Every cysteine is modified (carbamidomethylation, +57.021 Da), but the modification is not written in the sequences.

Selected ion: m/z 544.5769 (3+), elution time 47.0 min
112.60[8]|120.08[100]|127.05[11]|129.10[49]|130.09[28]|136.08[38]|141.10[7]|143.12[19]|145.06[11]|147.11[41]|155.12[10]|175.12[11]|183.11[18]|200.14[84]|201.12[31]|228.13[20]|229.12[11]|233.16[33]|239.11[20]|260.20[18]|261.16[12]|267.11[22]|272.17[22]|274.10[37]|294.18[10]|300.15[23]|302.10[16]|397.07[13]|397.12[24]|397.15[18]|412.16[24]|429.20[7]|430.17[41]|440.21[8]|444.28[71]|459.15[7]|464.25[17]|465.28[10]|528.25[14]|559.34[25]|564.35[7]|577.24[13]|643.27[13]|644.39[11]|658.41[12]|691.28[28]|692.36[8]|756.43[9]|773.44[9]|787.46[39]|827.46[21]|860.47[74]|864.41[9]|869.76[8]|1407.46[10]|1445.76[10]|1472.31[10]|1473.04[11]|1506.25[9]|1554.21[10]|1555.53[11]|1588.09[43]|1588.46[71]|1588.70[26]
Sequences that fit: {"HEYFNANLDM[Oxidation]SFK": "99%"}
Mods: oxidation on M10
Elemental formula: C73H102N18O23S
Calculated monoisotopic mass: 1630.7086 Da
Precursor error: +0.2 ppm
Share of listed intensity explained: 32%
Bonds covered: 8 of 12
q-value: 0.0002
Protein: Voltage-dependent anion-selective channel,putative (G4M1U8)
Precursor neutral mass: 1630.709 Da
Fragment ions: 120.08 [imm(F)], 129.10 [y1-H2O+], 430.17 [b3+], 147.11 [y1+], 136.08 [imm(Y)], 130.09 [y1-NH3+], 691.28 [b5+], 412.16 [b3-H2O+], 267.11 [b2+], 239.11 [a2+], 464.25 [y4-CH4SO+], 528.25 [y4+], 577.24 [b4+], 643.27 [y5+], 294.18 [y2+], 692.36 [y6-CH4SO+]

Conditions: The sample was taken from Schistosoma mansoni. The sample: material: esophageal fragment of adult worm; time: adult, 45 days after mouse infection. Digestion of the proteins employed trypsin. Measured on Q Exactive HF.